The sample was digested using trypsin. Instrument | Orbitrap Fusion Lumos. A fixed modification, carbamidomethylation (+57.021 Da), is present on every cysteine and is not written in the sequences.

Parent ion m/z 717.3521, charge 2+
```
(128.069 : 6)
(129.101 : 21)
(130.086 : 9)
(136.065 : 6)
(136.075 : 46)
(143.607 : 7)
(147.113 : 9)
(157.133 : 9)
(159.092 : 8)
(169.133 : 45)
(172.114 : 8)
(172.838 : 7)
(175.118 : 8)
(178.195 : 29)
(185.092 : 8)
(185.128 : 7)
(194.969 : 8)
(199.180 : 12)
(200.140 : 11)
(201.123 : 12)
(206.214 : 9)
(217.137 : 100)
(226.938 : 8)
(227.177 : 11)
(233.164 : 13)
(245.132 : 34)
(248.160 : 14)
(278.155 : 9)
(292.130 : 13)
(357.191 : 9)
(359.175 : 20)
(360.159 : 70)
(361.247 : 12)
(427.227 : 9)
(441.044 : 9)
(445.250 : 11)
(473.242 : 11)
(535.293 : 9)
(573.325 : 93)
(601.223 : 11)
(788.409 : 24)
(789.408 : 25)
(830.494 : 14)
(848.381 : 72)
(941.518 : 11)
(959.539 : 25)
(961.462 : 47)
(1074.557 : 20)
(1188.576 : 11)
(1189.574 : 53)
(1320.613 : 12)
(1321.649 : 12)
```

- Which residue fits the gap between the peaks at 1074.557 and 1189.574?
  The gap comes to 115.017. The residue that fits is asparagine (N) with deamidation, residue mass 115.027.

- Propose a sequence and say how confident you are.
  {"IMN(deam)LICDPDLTK": "99%"}

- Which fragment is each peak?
  129.101 y1-H2O+; 130.086 y1-NH3+; 147.113 y1+; 199.180 int. LI-CO; 217.137 a2+; 227.177 int. LI; 245.132 b2+; 248.160 y2+; 360.159 b3+; 361.247 y3+; 445.250 a4+; 473.242 b4+; 573.325 y5+; 848.381 y7+; 961.462 y8+; 1074.557 y9+; 1189.574 y10+; 1320.613 y11+

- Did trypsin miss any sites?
  There are none.

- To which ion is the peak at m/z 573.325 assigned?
  The peak at m/z 573.325 belongs to y5+, i.e. the last 5 residues (PDLTK), charge 1+.

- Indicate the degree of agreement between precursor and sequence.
  Referenced to the computed m/z of 717.3544, the error is -3.2 ppm.